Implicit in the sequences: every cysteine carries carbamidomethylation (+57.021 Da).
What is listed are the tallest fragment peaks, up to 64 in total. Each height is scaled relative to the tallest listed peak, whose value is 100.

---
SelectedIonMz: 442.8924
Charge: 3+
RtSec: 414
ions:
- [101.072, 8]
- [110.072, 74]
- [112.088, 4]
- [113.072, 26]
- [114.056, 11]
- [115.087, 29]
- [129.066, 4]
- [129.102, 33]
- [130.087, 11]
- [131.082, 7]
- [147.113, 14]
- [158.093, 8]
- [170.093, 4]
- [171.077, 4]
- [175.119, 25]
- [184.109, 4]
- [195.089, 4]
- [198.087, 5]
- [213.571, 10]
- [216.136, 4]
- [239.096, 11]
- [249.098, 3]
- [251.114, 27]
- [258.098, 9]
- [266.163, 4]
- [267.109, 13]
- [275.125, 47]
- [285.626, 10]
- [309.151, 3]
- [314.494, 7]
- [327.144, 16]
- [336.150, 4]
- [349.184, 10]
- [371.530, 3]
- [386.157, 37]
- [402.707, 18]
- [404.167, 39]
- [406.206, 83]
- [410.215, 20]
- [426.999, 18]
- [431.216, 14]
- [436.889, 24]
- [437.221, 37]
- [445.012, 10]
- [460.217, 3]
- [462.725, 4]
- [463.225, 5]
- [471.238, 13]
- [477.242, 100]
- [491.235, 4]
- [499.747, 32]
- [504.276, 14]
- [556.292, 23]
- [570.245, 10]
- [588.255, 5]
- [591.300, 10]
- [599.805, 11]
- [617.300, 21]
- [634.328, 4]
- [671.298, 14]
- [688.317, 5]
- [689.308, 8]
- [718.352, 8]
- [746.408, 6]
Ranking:
1. QSLGHGRQGSGSR, 0.99
Modifications: none; Chemical formula: C51H87N23O19; Intensity explained: 37%; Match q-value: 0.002; Protein: Hornerin (HRNR, Q86YZ3); Location: 292-304; Organism: Homo sapiens; Order not fixed by the main ion series: G6-Q8, S10-S12
Fragment ions: 101.072 -> a1 | 110.072 -> imm(H) | 112.088 -> imm(R-NH3) | 158.093 -> y1-NH3 | 175.119 -> y1 | 198.087 -> b2-H2O | 402.707 -> y8++ | 406.206 -> y4 | 436.889 -> precursor-H2O+++ | 437.221 -> precursor-NH3+++ | 462.725 -> y9-NH3++ | 463.225 -> y5 | 471.238 -> y9++ | 491.235 -> y10-NH3++ | 499.747 -> y10++ | 556.292 -> y11++ | 591.300 -> y12-NH3++ | 599.805 -> y12++

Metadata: The study's record names Homo sapiens and Mus musculus. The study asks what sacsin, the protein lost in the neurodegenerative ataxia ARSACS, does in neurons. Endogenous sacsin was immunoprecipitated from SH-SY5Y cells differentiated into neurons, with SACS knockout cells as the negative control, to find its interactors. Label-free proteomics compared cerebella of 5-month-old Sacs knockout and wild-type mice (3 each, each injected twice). Protease used: trypsin. Fragmentation by HCD.